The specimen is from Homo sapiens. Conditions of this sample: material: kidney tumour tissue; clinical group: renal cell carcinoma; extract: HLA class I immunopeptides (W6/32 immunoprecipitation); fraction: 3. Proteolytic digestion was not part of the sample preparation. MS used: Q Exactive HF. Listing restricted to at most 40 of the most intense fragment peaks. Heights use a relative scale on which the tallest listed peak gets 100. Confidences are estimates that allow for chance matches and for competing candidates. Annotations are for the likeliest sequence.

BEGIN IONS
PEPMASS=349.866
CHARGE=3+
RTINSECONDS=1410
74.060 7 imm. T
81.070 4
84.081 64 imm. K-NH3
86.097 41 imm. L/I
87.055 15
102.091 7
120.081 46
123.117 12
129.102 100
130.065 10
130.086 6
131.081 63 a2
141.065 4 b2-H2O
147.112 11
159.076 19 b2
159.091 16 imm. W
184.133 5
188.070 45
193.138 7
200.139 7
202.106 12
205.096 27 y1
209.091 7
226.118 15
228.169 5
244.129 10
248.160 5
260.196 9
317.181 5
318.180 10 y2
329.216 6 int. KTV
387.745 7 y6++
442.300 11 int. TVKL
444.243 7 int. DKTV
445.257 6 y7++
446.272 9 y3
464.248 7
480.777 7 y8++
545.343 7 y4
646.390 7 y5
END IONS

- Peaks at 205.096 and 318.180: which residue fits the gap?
  The difference is 113.084, which corresponds to leucine or isoleucine (L/I), residue mass 113.084.

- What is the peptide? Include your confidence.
  SADKTVKLW
Estimated confidence: 0.99

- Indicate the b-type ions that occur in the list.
  b2.